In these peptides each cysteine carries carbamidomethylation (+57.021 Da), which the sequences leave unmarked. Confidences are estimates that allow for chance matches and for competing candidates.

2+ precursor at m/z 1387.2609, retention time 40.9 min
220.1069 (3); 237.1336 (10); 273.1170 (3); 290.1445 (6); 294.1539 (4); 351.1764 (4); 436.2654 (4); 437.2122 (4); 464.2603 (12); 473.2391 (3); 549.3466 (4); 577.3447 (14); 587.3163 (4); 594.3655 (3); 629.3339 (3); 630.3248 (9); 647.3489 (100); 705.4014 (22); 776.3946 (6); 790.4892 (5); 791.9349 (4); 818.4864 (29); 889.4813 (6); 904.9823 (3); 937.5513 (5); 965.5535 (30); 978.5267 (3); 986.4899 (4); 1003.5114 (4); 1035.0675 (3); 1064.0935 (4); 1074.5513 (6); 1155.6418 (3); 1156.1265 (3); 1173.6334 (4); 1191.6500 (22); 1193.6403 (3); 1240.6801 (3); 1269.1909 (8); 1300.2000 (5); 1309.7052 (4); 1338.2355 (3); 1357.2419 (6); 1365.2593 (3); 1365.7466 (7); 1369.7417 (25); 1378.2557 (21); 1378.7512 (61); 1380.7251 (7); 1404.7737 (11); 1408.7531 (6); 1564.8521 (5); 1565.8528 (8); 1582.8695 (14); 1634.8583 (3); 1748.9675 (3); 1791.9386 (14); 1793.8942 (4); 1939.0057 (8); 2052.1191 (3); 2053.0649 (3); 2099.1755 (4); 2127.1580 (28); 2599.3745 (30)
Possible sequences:
- VHGGLLQIFPEGRPVVANIEPLFDR (prob. 99%)
PTMs: none
Share of listed intensity explained: 89%
Bonds covered: 19 of 24
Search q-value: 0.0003
From protein: Prolyl hydroxylase EGLN2 (EGLN2, Q96KS0)
Measured neutral mass: 2772.507 Da
Ions assigned:
- 290.1445: y(2)
- 437.2122: y(3)
- 647.3489: y(5)
- 776.3946: y(6)
- 889.4813: y(7)
- 1003.5114: y(8)
- 1074.5513: y(9)
- 1173.6334: y(10)
- 1369.7417: y(12)
- 1582.8695: y(14)
- 791.9349: y(14)++
- 904.9823: y(16)++
- 978.5267: y(17)++
- 1035.0675: y(18)++
- 1155.6418: y(20)++
- 1240.6801: y(22)++
- 1269.1909: y(23)++
- 237.1336: b(2)
- 294.1539: b(3)
- 351.1764: b(4)
- 464.2603: b(5)
- 577.3447: b(6)
- 705.4014: b(7)
- 818.4864: b(8)
- 965.5535: b(9)
- 1191.6500: b(11)
- 1404.7737: b(13)
- 2127.1580: b(20)
- 1064.0935: b(20)++
- 2599.3745: b(24)
- 1300.2000: b(24)++
- 273.1170: y(2)-NH3
- 629.3339: y(5)-H2O
- 630.3248: y(5)-NH3
- 986.4899: y(8)-NH3
- 1564.8521: y(14)-H2O
- 1565.8528: y(14)-NH3
- 1791.9386: y(16)-NH3
- 1939.0057: y(17)-NH3
- 436.2654: a(5)
- 549.3466: a(6)
- 790.4892: a(8)
- 2099.1755: a(20)
- 1378.2557: precursor-H2O++
- 1378.7512: precursor-NH3++
- 473.2391: internal-PLFD

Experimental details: The sample under study is from Homo sapiens. The sample: material: cell lysate GST pull-down; extract: GST affinity purification, tryptic peptides. enzyme=trypsin. Instrument = Q Exactive; fragmentation = HCD.